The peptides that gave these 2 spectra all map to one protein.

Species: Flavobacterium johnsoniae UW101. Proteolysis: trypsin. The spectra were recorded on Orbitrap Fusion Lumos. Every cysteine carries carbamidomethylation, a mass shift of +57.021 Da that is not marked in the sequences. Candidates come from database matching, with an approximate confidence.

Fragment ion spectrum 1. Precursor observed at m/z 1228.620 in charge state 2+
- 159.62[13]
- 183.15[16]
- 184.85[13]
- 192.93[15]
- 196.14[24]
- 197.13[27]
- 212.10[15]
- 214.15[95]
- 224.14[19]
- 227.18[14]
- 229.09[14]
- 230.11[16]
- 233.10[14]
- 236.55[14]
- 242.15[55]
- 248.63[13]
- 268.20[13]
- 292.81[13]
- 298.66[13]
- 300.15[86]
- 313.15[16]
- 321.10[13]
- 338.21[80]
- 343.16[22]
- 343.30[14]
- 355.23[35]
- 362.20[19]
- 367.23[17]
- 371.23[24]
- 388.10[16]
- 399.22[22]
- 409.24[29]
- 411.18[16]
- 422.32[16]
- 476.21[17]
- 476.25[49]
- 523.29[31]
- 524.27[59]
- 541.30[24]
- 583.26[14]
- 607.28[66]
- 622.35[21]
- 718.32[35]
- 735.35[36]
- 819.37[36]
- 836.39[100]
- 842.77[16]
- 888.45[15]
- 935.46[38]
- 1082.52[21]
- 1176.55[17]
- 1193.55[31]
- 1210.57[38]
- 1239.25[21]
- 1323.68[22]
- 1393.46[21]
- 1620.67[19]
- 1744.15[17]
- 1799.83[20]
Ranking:
* QILADVYTQTIQFVTQMNNTK (99%)
Annotated peaks: 212.10 -> internal TQ-H2O | 214.15 -> a2 | 224.14 -> b2-H2O | 227.18 -> internal IL | 229.09 -> internal NN | 230.11 -> internal TQ | 242.15 -> b2 | 300.15 -> internal LAD | 338.21 -> b3-NH3 | 355.23 -> b3 | 362.20 -> y3 | 399.22 -> internal LADV | 409.24 -> b4-NH3 | 476.25 -> y4 | 523.29 -> b5-H2O | 524.27 -> b5-NH3 | 541.30 -> b5 | 607.28 -> y5 | 622.35 -> b6-H2O | 718.32 -> y6-NH3 | 735.35 -> y6 | 819.37 -> y7-NH3 | 836.39 -> y7 | 935.46 -> y8 | 1082.52 -> y9 | 1193.55 -> y10-NH3 | 1210.57 -> y10 | 1323.68 -> y11 | 1799.83 -> y15-NH3

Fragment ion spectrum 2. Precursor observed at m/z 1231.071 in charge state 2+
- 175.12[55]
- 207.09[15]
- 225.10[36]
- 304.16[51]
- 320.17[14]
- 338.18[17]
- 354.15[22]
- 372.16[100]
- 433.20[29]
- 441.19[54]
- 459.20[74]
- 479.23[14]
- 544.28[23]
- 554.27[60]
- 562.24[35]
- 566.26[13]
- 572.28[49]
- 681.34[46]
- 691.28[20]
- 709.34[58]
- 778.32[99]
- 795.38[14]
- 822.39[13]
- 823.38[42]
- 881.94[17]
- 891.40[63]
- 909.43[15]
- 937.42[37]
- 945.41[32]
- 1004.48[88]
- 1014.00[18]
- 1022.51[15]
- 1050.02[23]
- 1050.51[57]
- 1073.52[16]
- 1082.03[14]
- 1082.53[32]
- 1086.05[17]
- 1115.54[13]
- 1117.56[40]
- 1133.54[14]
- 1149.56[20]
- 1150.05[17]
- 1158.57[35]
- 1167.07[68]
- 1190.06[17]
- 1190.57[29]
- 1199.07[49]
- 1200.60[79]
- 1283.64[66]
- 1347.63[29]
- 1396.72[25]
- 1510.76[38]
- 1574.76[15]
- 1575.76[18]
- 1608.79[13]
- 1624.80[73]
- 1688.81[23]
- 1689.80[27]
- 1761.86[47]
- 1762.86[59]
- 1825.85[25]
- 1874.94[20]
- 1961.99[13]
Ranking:
* YAHSLHNNLM[+15.9949]M[+15.9949]ILLSEEEER (99%)
Annotated peaks: 175.12 -> y1 | 207.09 -> internal HS-H2O | 225.10 -> internal HS | 304.16 -> y2 | 320.17 -> internal HSL-H2O | 338.18 -> internal HSL | 354.15 -> b3-H2O | 372.16 -> b3 | 433.20 -> y3 | 441.19 -> b4-H2O | 459.20 -> b4 | 479.23 -> internal LHNN | 544.28 -> a5 | 554.27 -> b5-H2O | 562.24 -> y4 | 572.28 -> b5 | 681.34 -> a6 | 691.28 -> y5 | 709.34 -> b6 | 778.32 -> y6 | 795.38 -> a7 | 823.38 -> b7 | 891.40 -> y7 | 909.43 -> a8 | 937.42 -> b8 | 1004.48 -> y8 | 1022.51 -> a9 | 1050.51 -> b9 | 1117.56 -> y9 | 1133.54 -> b10-CH4SO | 1199.07 -> prec-CH4SO 2+ | 1200.60 -> y10-CH4SO | 1347.63 -> y11-CH4SO | 1574.76 -> y13-CH4SO | 1575.76 -> y13-CH4SO M+1 | 1688.81 -> y14-CH4SO | 1689.80 -> y14-CH4SO M+1

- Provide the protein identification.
  histidine kinase (Fjoh_3820, A5FD80).

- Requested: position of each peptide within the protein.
  QILADVYTQTIQFVTQMNNTK (124-144), YAHSLHNNLMMILLSEEEER (487-506).

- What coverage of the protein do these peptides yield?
  41 of 755 residues, which is 5%.